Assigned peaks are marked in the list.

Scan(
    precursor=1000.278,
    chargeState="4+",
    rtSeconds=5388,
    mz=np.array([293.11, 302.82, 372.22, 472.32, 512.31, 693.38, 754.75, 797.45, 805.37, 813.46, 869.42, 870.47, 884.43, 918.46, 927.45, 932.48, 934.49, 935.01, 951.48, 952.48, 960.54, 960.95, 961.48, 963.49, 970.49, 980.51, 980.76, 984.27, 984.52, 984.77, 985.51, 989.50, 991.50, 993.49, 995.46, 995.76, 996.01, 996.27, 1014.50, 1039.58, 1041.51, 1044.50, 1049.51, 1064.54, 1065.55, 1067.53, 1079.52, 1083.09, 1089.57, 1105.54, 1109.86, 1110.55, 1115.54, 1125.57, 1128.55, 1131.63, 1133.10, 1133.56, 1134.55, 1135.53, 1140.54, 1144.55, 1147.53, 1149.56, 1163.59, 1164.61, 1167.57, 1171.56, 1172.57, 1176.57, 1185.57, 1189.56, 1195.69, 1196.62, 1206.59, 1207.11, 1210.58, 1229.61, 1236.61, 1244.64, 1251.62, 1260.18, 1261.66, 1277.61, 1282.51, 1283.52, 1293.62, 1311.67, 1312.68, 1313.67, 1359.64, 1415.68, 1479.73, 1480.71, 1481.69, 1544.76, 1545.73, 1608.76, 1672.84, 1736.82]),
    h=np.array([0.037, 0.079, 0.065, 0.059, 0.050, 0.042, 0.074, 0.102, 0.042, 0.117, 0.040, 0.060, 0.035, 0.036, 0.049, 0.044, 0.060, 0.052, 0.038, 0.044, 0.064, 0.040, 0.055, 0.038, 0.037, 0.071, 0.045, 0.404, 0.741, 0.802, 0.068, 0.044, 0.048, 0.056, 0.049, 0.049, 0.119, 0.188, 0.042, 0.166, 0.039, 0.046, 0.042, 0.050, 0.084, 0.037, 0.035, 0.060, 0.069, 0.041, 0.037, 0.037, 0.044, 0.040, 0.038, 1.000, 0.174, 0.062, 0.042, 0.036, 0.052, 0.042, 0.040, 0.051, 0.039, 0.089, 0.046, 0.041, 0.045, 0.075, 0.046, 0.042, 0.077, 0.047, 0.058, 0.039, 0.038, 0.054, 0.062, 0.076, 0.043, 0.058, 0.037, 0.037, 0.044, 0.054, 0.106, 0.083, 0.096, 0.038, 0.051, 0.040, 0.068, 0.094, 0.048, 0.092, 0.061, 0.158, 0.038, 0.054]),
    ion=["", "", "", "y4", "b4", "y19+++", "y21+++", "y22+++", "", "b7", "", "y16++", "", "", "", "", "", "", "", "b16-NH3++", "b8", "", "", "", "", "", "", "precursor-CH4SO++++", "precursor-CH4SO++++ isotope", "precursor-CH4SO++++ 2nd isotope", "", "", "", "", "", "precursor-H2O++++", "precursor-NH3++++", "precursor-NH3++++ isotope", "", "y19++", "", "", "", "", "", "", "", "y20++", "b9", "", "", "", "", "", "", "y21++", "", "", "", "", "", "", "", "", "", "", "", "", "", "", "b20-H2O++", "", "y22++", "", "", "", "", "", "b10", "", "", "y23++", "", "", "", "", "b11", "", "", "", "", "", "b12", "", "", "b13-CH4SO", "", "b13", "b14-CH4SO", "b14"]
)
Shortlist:
1) RELLMGIFEM(ox)GWEKPSPIQEESIPIALSGRDILAR (90%)
Theoretical neutral mass: 3997.0805 Da
Share of listed intensity explained: 58%
Source protein: Probable ATP-dependent RNA helicase DDX6 (Ddx6, P54823)
Position in protein: 105-139
Organism: Mus musculus
Neutral mass: 3997.083 Da
Residues whose order the peaks leave open: R1-L4, M5-I7, P17-Q19, E20-D31, I32-R35

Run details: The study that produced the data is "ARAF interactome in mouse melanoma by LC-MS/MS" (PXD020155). The sample was obtained from Mus musculus. Sample conditions: strain: NRAS-mutated mouse melanoma cells; material: cultured melanoma cells; medium: HAM F-12 with 10% fetal bovine serum; extract: anti-ARAF immunoprecipitation, on-bead tryptic digest. Protease: trypsin. Measured on Q Exactive HF-X (HCD).